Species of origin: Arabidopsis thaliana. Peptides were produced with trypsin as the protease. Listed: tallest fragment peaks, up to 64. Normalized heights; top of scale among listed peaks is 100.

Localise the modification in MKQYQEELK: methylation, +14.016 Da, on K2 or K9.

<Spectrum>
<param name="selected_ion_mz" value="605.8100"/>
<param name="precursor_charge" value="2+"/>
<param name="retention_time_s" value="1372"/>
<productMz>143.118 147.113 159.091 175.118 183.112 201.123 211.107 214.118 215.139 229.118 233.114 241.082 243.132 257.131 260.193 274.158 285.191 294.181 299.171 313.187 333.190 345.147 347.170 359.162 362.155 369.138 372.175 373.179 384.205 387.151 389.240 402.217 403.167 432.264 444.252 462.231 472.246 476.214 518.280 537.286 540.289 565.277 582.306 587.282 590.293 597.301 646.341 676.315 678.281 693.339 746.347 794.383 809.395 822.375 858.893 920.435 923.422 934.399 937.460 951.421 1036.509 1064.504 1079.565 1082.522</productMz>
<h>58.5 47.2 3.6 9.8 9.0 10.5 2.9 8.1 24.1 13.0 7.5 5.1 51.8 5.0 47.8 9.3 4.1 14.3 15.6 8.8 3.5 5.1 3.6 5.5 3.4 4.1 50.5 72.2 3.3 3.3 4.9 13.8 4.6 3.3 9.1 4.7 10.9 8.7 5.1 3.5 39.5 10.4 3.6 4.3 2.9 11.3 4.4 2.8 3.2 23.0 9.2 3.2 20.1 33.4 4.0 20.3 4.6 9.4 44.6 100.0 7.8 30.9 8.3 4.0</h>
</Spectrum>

What is seen for y_1 at 147.113, y_2 at 260.193 and b_7 at 951.421 fits K2 and does not fit K9. The site is K2, and the peptide is written MK[+14.0157]QYQEELK.

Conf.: 0.90
Fragment annotation:
y_1	147.113
internal EL-CO	215.139
internal EL	243.132
b_2-NH3	257.131
y_2	260.193
b_2	274.158
b_5++	347.170
internal QEE-H2O	369.138
internal EEL	372.175
b_3-H2O	384.205
internal QEE	387.151
y_3	389.240
b_3	402.217
b_7++	476.214
y_4	518.280
a_4	537.286
y_8++	540.289
b_4	565.277
p-NH3++	597.301
y_5	646.341
b_5-NH3	676.315
b_5	693.339
a_6	794.383
y_6	809.395
b_6	822.375
y_7-NH3	920.435
a_7	923.422
b_7-NH3	934.399
y_7	937.460
b_7	951.421
a_8	1036.509
b_8	1064.504
y_8	1079.565